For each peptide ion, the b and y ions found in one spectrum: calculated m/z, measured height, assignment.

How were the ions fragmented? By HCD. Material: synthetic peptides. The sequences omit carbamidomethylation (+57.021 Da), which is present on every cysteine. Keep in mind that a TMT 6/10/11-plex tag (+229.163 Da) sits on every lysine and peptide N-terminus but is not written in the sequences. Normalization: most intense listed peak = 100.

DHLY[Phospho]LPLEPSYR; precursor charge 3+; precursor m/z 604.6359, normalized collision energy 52
175.119	18	y1
241.632	15	b2^2
298.174	5	b3^2
338.182	4	y2
345.197	64	b1
419.689	12	b4^2
425.214	3	y3
482.256	100	b2
522.267	23	y4
595.340	15	b3
651.310	3	y5
764.394	3	y6
838.370	3	b4
861.446	3	y7

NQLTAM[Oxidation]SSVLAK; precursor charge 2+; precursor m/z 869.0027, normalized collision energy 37
344.213	62	b1
376.276	80	y1
447.313	67	y2
472.272	100	b2
560.397	57	y3
585.356	64	b3
659.465	19	y4
686.403	56	b4
746.497	35	y5
757.441	46	b5
833.529	34	y6
904.476	5	b6
980.565	3	y7
991.508	3	b7
1051.602	3	y8
1078.540	5	b8
1152.650	5	y9
1177.608	4	b9
1265.734	2	y10
1290.693	3	b10
1361.730	2	b11

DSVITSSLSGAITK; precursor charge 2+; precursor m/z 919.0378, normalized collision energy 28
345.197	50	b1
376.276	50	y1
477.323	100	y2
531.298	100	b3
644.382	100	b4
718.466	50	y5
805.498	50	y6
1193.694	50	y10